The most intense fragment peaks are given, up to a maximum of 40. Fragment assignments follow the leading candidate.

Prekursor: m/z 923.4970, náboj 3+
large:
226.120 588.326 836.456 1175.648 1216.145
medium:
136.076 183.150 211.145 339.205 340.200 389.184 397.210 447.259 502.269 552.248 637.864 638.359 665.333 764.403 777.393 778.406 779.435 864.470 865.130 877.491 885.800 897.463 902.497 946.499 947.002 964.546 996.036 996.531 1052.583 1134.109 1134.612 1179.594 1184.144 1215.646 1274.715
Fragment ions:
y3: 397.210
y5: 638.359
y7: 836.456
y8: 964.546
y10: 1175.648
y10^2: 588.326
y11: 1274.715
y11^2: 637.864
y16^2: 946.499
y17^2: 996.036
y18^2: 1052.583
y19^2: 1134.109
y20^2: 1215.646
y22^3: 885.800
b2: 211.145
b3: 339.205
b4: 502.269
b5: 665.333
b6: 778.406
b7: 877.491
a2: 183.150
internal PQ: 226.120
internal PNK: 340.200
internal PQY: 389.184
internal PQYY: 552.248
internal PQYYIV: 764.403
Y immonium: 136.076
y16^2 13C: 947.002
y17^2 13C: 996.531
y19^2 13C: 1134.612
y20^2 13C: 1216.145
Ranked matches:
#1 LPQYYIVVEM[Oxidation]LEVPNKPTQLSYK	very strong, 99%
Modified residues: oxidation on M10
Molecular formula: C129H202N28O37S
Monoisotopic mass: 2767.4506 Da
Error: +6.7 ppm
Backbone bonds with an ion: 13 of 22
Protein match: Mediator of RNA polymerase II transcription subunit 14 (MED14, O60244)
Protein positions: 545-567
Taxon: Homo sapiens
Observed mass: 2767.469 Da

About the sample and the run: Species sampled: Homo sapiens. Proteolysis was carried out with trypsin. The experiment used HCD for fragmentation.